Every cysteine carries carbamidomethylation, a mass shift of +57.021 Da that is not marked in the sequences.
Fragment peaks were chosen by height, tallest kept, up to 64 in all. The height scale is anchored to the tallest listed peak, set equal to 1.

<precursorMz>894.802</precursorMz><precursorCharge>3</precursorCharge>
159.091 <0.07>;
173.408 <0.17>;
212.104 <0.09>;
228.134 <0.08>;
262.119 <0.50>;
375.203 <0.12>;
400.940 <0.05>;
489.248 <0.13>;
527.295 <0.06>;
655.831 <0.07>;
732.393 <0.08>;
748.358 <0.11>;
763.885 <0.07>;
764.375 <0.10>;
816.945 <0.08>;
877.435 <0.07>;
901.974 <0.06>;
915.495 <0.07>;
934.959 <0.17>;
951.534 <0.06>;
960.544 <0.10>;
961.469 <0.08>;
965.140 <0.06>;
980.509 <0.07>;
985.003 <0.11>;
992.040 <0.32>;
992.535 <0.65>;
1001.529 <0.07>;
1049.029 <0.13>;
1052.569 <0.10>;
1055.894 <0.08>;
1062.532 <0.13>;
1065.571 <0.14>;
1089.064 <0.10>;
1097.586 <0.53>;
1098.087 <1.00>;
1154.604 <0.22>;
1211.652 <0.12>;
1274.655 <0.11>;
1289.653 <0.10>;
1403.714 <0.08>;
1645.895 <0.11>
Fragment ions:
ion	m/z
y5	527.295
y9	961.469
y10	1062.532
y12	1289.653
y19 2+	992.040
y21 2+	1097.586
y22 2+	1154.604
b2	262.119
b3	375.203
b4	489.248
y21-NH3 2+	1089.064
y19 2+ iso1	992.535
y21 2+ iso1	1098.087
Interpretation: FNINPNPGAILELNLTSM[Oxidation]SITHAAK
Match confidence: fairly high
PTMs: oxidation on M18
Monoisotopic mass: 2681.3847 Da
Share of listed intensity explained: 59%
Bonds covered: 8 of 24
Protein: Processive diacylglycerol beta-glucosyltransferase (ugtP, A0A0D8FUT6)
Residues: 536-560
Measured neutral mass: 2681.384 Da

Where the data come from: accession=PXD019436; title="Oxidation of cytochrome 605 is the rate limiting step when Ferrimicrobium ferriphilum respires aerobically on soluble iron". Taxon: Ferrimicrobium acidiphilum DSM 19497. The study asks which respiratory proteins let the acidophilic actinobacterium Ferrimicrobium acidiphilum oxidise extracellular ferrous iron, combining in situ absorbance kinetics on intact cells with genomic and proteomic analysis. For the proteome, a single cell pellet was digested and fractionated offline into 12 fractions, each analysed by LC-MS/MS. Sample details: strain: DSM 19497; material: cells. The sample was digested using trypsin. Instrument: Orbitrap Fusion, HCD.